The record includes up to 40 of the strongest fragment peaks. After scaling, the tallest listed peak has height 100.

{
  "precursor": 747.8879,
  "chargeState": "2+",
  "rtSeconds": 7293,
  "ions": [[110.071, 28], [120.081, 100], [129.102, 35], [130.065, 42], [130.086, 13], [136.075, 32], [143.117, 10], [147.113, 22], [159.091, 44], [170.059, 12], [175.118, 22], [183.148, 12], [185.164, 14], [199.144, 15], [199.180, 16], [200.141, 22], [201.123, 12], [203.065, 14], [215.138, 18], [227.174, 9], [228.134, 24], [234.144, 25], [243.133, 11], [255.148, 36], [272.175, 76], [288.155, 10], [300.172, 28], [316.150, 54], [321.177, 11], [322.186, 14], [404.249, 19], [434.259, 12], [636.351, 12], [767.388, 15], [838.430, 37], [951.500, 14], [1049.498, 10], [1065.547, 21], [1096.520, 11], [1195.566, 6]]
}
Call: WLVDEFMAVGISK
Probability: 0.90
PTMs: none | Molecular formula: C70H107N15O19S | Theoretical neutral mass: 1493.7588 Da | Matched intensity: 41% | Backbone bonds with an ion: 4 of 12 | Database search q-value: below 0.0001 | Neutral mass: 1493.761 Da
Ion assignments: 120.081 imm(F) | 129.102 y1-H2O | 130.086 y1-NH3 | 147.113 y1 | 159.091 imm(W) | 228.134 int AVG | 234.144 y2 | 272.175 a2 | 300.172 b2 | 404.249 y4
Probable second peptide in the scan: SDLLNIAMTTLSSK (2+), giving 203.065 b2 | 316.150 b3 | 321.177 y3 | 434.259 y4 | 636.351 y6 | 838.430 y8

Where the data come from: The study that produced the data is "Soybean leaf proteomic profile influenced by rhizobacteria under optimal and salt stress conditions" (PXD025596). The biological source of the sample is Glycine max. The sample: material: leaf; setting: growth chamber, vermiculite; time: 28 days after planting. Proteins were proteolysed with trypsin. Data were collected on Q Exactive HF.